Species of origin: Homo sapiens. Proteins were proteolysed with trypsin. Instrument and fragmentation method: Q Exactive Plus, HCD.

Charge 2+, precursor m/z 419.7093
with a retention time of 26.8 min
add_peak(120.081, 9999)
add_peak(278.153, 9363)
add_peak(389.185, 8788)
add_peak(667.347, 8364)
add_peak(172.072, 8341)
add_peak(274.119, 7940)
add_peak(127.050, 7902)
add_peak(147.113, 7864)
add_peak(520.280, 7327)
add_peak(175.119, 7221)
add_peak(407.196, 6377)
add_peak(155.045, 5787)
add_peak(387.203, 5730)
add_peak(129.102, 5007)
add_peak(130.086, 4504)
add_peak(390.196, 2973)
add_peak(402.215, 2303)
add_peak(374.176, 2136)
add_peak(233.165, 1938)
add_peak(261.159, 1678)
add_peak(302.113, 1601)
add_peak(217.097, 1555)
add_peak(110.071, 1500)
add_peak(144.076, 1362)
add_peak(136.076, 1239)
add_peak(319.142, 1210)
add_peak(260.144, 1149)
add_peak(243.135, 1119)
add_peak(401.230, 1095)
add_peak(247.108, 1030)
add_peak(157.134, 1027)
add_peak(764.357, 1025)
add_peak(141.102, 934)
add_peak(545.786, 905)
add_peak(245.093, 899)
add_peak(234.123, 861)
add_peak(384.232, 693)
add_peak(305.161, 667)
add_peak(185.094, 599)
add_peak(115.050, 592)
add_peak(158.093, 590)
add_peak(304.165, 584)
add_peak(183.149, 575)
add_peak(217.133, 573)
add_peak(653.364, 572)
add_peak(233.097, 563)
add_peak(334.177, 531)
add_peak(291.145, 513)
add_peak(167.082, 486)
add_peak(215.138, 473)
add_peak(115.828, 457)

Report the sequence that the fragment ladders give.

Charge 2+ and m/z 419.7093 put the neutral mass of the precursor at 837.404 Da.

Beginning at water plus a proton (19.018), read the y ions from the C-terminus:
y1 147.113: +128.095 = K
y2 278.153: +131.040 = M
y3 407.196: +129.043 = E
y4 520.280: +113.084 = L/I
y5 667.347: +147.067 = F
From the final y ion to the whole peptide (MH+): 171.06 = a mass that would fit G + N

b series, read from the N-terminus, beginning at a proton (1.007):
b2 172.072: +171.065 = a mass that would fit G + N
b3 319.142: +147.070 = F

Combined: [gap 171.065]FLEMK. These steps give only the mass of each gap. L = Leu or Ile.

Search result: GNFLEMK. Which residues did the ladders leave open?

171.065: GN, 171.064 by calculation
Whole peptide: calculated 837.405 Da, measured 837.404.

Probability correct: 98%
Annotation: 120.08: imm(F) | 129.10: y1-H2O | 130.09: y1-NH3 | 144.08: a2 | 147.11: y1 | 155.05: b2-NH3 | 172.07: b2 | 215.14: int(LE-CO) | 233.17: int(FL-CO) | 243.14: int(LE) | 260.14: y2-H2O | 261.16: int(FL) | 278.15: y2 | 291.15: a3 | 302.11: b3-NH3 | 319.14: b3 | 334.18: y5++ | 374.18: int(LEM) | 389.19: y3-H2O | 407.20: y3 | 520.28: y4 | 667.35: y5 | 764.36: y6-NH3